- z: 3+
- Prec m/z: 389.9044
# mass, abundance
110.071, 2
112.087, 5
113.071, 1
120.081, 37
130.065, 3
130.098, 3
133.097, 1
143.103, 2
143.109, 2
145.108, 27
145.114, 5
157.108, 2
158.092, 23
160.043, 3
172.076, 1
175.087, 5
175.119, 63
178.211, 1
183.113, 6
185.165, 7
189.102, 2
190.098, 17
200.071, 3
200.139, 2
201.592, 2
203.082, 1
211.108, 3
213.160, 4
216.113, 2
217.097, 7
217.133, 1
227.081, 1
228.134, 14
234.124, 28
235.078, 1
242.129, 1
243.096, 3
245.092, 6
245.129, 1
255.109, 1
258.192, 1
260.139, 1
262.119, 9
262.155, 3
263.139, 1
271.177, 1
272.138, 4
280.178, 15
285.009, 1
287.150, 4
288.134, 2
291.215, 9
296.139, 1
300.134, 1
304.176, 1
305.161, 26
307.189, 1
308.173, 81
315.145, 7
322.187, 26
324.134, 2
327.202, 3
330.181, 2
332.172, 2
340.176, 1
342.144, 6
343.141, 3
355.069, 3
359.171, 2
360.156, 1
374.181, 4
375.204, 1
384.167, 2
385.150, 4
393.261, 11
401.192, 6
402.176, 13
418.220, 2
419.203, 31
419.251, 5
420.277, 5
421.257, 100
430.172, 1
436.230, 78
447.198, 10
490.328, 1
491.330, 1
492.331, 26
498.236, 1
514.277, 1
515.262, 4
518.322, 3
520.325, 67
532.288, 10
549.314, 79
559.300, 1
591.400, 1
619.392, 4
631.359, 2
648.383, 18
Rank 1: (+144.10)-YLVVLNFR
Est. probability: 99%
Modified residues: an iTRAQ 4-plex tag on the N-terminus; Elemental formula: C54[13C]3H90N13[15N]O12; Matched intensity: 79%; Protein match: Amino acid transporter heavy chain SLC3A2 (Slc3a2, P10852); Protein positions: 456-463; Neutral mass: 1166.691 Da; Stretches of unproven order: none
Peak labels: imm(R-NH3) (112.09); imm(F) (120.08); cleaved tag (145.11); y(1)-H2O (157.11); y(1)-NH3 (158.09); y(1) (175.12); internal-LV-CO (185.17); internal-LN-CO (200.14); internal-LV (213.16); internal-LN (228.13); internal-NF-CO (234.12); internal-NF (262.12); a(1) (280.18); y(2)-H2O (304.18); y(2)-NH3 (305.16); b(1) (308.17); y(2) (322.19); internal-VLN (327.20); internal-LNF (375.20); a(2) (393.26); y(3)-H2O (418.22); y(3)-NH3 (419.20); b(2) (421.26); y(3) (436.23); a(3) (492.33); b(3) (520.33); y(4)-NH3 (532.29); y(4) (549.31); a(4) (591.40); b(4) (619.39); y(5)-NH3 (631.36); y(5) (648.38)

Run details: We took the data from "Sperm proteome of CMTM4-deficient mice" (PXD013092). The sample derives from Mus musculus. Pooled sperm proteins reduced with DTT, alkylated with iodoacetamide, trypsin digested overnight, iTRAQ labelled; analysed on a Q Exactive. Recorded for this sample: material: sperm; itraq mix: Cmtm4 knockout and wild type. Proteins were cut into peptides with trypsin. Source instrument: Q Exactive.